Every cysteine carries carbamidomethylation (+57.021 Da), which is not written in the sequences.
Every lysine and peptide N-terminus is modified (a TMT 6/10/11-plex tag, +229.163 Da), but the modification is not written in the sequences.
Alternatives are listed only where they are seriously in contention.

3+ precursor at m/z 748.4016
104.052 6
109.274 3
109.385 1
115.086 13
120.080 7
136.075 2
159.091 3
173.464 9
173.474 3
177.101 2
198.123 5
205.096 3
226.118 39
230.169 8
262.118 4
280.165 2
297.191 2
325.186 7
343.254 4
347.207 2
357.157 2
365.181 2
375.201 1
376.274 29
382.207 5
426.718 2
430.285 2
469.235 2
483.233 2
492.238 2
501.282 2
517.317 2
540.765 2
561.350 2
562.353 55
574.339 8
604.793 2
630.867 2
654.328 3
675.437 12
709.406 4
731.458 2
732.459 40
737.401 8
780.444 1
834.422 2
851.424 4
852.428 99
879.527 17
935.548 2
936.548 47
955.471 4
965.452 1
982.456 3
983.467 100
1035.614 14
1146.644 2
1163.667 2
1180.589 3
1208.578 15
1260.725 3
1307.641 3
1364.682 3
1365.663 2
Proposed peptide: LSSGYDMPQVGFGLWK, probability 0.99
PTMs: only the fixed ones
Precursor error: -1.4 ppm
Explained intensity: 89%
Precursor neutral mass: 2242.183 Da
Labelled peaks:
Imm-M: 104.052
Imm-F: 120.080
Imm-Y: 136.075
Imm-W: 159.091
int(GF-CO): 177.101
int(PQ-CO): 198.123
int(GF): 205.096
int(PQ): 226.118
whole tag: 230.169
int(GFG): 262.118
int(PQV): 325.186
b_1: 343.254
int(MPQ): 357.157
int(GFGL): 375.201
y_1: 376.274
int(PQVG): 382.207
b_2: 430.285
b_3: 517.317
y_2: 562.353
b_4: 574.339
y_9 2+: 630.867
y_3: 675.437
a_5: 709.406
y_4: 732.459
b_5: 737.401
b_6-H2O: 834.422
b_6: 852.428
y_5: 879.527
y_6: 936.548
a_7: 955.471
b_7-H2O: 965.452
b_7: 983.467
y_7: 1035.614
y_8-NH3: 1146.644
y_8: 1163.667
a_9: 1180.589
b_9: 1208.578
y_9: 1260.725
b_10: 1307.641

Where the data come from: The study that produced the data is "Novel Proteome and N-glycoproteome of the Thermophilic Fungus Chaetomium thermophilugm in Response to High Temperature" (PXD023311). organism=Thermochaetoides thermophila. Sample details: strain: CGMCC 3.17990; material: mycelium; medium: CCM medium; time: 3 days growth; temperature: 30, 50 and 55 °C mixed in one TMT set; fraction: 5. The proteins underwent trypsin digestion. The instrument in this experiment was Q Exactive Plus; ions were fragmented by HCD.